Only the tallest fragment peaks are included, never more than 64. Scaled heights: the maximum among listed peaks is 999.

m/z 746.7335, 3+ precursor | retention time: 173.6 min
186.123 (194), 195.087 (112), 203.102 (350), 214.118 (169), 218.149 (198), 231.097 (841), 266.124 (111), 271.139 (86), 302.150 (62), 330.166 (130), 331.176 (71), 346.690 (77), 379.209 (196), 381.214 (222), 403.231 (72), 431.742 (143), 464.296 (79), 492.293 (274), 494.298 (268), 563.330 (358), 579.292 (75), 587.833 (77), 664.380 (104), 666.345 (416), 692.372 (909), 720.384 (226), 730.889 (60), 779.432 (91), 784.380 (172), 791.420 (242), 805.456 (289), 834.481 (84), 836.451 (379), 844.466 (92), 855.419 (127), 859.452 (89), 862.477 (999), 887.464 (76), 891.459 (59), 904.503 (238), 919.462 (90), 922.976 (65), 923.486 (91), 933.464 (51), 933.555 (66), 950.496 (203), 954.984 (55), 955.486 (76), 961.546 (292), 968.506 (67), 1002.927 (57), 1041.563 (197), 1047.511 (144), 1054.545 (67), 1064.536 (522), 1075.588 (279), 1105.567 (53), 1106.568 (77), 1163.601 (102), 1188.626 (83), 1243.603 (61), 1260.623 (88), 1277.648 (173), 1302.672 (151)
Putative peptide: HGALLAELGVNVNNGLGDLYAK
Est. probability: 0.99
Mods: none; Mass error: -0.8 ppm; Share of listed intensity explained: 66%; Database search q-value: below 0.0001; Source protein: Isocitrate dehydrogenase [NADP] (icd, Q8KFH5); Location: 283-304; Order not fixed by the main ion series: H1-G2, G17-D18, A21-K22
Assigned peaks:
186.123 → int. VN-CO
195.087 → b2
214.118 → int. VN
218.149 → y2
266.124 → b3
271.139 → int. GVN
346.690 → b7++
379.209 → b4
381.214 → y3
403.231 → b8++
431.742 → b9++
464.296 → a5
492.293 → b5
494.298 → y4
563.330 → b6
587.833 → b12++
664.380 → a7
666.345 → y6
692.372 → b7
779.432 → y7
805.456 → b8
834.481 → a9
836.451 → y8
844.466 → b9-H2O
862.477 → b9
933.464 → y9-NH3
933.555 → a10
950.496 → y9
961.546 → b10
1047.511 → y10-NH3
1064.536 → y10
1075.588 → b11
1163.601 → y11
1260.623 → y12-NH3
1277.648 → y12

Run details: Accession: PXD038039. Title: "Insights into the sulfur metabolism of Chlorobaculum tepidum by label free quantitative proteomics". Species sampled: Chlorobaculum tepidum TLS. Recorded for this sample: material: whole cell lysate; time: 20 hours post incubation. enzyme=trypsin. Tandem mass spectra were obtained by HCD.